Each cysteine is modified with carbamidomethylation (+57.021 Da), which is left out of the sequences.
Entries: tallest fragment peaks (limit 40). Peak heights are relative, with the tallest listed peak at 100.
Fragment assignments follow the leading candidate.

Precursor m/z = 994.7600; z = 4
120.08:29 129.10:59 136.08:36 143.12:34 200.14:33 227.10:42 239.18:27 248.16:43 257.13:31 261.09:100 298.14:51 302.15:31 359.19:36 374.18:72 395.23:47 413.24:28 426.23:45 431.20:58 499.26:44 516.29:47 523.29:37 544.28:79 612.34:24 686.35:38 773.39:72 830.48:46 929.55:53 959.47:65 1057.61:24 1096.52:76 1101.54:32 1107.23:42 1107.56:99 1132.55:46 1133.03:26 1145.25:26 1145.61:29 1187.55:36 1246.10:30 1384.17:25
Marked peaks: {"248.16": "y2", "523.29": "y4", "686.35": "y5", "773.39": "y6", "959.47": "y7", "1096.52": "y8", "1107.23": "y27 3+", "302.15": "b3", "431.20": "b4", "544.28": "b5", "129.10": "y1-H2O", "359.19": "y3-NH3", "1187.55": "y19-NH3 2+", "143.12": "a2", "516.29": "a5", "298.14": "internal-PEA", "374.18": "internal-LME", "426.23": "internal-PEAK", "120.08": "imm F", "136.08": "imm Y", "1107.56": "y27 3+ isotope"}
Leading candidate: GLMELLPEAKKYIVQSGYFVEENLQHWSYFQTK
Conf.: highly likely, 90%
Also possible: n/a
Molecular formula: C186H275N43O52S
Calculated monoisotopic mass: 3974.9917 Da
Matched intensity: 60%
Backbone bonds with an ion: 10 of 32
Protein: ADP-ribosylhydrolase ARH1 (ADPRH, P54922)
Location: 194-226

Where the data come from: Sample species: Homo sapiens. The digesting enzyme was trypsin. Fragmentation = HCD.